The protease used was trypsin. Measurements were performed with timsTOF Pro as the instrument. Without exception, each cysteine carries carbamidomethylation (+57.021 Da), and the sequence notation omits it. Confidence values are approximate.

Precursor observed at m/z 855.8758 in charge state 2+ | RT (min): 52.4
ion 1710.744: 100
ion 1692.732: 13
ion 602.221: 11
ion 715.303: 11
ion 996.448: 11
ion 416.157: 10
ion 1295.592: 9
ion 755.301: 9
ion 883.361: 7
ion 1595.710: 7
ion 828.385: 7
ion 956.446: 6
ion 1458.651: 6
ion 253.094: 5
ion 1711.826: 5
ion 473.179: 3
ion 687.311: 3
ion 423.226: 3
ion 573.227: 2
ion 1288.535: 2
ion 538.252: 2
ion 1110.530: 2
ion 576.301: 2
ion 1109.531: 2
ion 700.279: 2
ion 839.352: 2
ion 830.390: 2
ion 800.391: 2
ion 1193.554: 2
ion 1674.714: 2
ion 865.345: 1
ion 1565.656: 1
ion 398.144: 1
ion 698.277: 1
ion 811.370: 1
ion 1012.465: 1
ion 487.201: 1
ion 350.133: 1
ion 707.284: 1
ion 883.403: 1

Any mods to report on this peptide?
No modification to report.

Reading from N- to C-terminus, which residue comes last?
Lysine, K.

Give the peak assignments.
y3+: 423.226
y4+: 538.252
y5+: 698.277
y6+: 755.301
y7+: 883.361
y8+: 996.448
y9+: 1109.531
y11+: 1295.592
y12+: 1458.651
y13+: 1595.710
b2+: 253.094
b3+: 416.157
b4+: 473.179
b5+: 602.221
b6+: 715.303
b7+: 828.385
b8+: 956.446
b11+: 1288.535
y7-H2O+: 865.345
b3-H2O+: 398.144
a6+: 687.311
a7+: 800.391
prec+: 1710.744
int YGE: 350.133
y9+ M+1: 1110.530

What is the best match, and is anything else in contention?
- DHYGELLQGCDFEK [very high]